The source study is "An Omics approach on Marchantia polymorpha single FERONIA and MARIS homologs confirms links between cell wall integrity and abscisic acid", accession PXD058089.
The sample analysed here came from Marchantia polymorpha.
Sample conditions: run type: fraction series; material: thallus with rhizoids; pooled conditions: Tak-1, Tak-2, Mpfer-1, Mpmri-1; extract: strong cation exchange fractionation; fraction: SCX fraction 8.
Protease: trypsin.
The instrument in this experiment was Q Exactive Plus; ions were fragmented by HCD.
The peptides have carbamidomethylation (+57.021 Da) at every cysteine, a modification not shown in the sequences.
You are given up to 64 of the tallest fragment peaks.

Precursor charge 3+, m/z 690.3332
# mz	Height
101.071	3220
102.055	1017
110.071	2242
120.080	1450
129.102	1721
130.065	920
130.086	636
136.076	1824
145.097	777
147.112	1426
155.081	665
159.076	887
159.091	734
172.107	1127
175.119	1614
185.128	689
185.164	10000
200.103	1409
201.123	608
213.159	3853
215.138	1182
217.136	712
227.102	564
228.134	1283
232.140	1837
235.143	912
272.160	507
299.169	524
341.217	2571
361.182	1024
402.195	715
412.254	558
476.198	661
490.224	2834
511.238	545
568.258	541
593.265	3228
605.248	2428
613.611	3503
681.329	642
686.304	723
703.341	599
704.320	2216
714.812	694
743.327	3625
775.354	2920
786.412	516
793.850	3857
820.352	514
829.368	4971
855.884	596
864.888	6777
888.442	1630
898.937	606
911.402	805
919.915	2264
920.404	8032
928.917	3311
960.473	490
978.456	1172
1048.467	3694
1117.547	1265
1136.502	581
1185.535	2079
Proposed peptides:
- IVQAATGGWHCLAVDEEGR [confident]
Modifications: only the fixed ones
Formula: C88H137N27O29S
Monoisotopic mass: 2067.9796 Da
Mass error: -0.9 ppm
Backbone bonds with an ion: 18 of 18
Organism: Marchantia polymorpha
Measured neutral mass: 2067.978 Da
Stretches of unproven order: none
Peaks accounted for: 101.071 Q immonium, 102.055 E immonium, 110.071 H immonium, 159.076 int. TG, 159.091 W immonium, 172.107 int. QA-CO, 175.119 y(1), 185.128 int. LA, 185.164 a(2), 200.103 int. QA, 213.159 b(2), 228.134 int. VQ, 232.140 y(2), 299.169 int. VQA, 341.217 b(3), 361.182 y(3), 412.254 b(4), 490.224 y(4), 593.265 y(10) 2+, 605.248 y(5), 686.304 y(11) 2+, 704.320 y(6), 714.812 y(12) 2+, 743.327 y(13) 2+, 775.354 y(7), 793.850 y(14) 2+, 829.368 y(15) 2+, 855.884 y(16)-H2O 2+, 864.888 y(16) 2+, 888.442 y(8), 919.915 y(17)-H2O 2+, 920.404 y(17)-NH3 2+, 928.917 y(17) 2+, 978.456 y(18) 2+, 1048.467 y(9), 1185.535 y(10)